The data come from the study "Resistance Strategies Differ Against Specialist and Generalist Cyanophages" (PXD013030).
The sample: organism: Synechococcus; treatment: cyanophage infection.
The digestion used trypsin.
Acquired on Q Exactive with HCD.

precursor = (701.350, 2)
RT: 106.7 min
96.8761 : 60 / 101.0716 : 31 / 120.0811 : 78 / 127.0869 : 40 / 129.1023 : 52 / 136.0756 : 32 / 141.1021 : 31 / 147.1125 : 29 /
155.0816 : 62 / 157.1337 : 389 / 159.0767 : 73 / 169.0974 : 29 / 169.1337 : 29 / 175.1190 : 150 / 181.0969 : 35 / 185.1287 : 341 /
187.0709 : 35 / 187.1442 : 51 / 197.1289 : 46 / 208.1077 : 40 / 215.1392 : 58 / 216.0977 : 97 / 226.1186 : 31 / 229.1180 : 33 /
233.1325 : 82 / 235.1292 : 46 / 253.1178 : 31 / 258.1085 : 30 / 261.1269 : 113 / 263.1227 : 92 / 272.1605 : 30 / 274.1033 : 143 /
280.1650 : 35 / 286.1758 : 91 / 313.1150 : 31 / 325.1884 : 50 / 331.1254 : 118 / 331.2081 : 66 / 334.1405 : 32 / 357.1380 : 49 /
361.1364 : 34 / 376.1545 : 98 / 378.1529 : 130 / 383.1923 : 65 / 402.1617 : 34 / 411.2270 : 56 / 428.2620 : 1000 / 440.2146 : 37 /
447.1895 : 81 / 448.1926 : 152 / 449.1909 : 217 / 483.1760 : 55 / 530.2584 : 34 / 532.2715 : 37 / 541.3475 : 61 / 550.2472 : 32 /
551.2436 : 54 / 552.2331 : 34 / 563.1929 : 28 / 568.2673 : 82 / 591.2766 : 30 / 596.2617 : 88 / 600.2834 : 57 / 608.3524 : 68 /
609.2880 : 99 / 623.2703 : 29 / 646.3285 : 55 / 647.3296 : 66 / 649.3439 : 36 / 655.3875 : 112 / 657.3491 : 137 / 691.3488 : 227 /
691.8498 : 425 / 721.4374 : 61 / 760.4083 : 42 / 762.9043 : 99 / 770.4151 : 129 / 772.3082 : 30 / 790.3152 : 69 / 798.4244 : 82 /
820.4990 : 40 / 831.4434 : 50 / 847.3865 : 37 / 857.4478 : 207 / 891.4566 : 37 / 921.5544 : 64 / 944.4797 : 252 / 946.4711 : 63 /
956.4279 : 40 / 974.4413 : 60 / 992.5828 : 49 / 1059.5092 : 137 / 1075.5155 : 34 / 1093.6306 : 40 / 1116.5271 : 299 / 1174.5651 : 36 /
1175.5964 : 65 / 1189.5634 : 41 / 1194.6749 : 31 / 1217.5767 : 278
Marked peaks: y1 +R (175.1190), y3 +GV (331.2081), y4 +P (428.2620), y5 +I (541.3475), y6 +N (655.3875), y7 +D (770.4151), y8 +S (857.4478), y9 +S (944.4797), y10 +D (1059.5092), y10 2+ (530.2584), y11 +G (1116.5271), y12 +T (1217.5767), y12 2+ (609.2880), b2 +AL (185.1287), b3 +T (286.1758), b10 (974.4413), y12-H2O 2+ (600.2834), b4-H2O (325.1884), b5-H2O (440.2146), b10-H2O (956.4279), a2 (157.1337), int. PG-CO (127.0869), int. PG (155.0816), int. TG (159.0767), int. LT-CO (187.1442), int. LT-H2O (197.1289), int. LT (215.1392), int. LTG (272.1605), int. TGD (274.1033), int. TGDS (361.1364)
Proposed sequence: ALTGDSSDNIPGVR [0.99]
Modifications: none
Formula: C57H96N18O23
Matched intensity: 49%
Measured neutral mass: 1400.685 Da
Residues the ladder does not order: A1-L2, G12-V13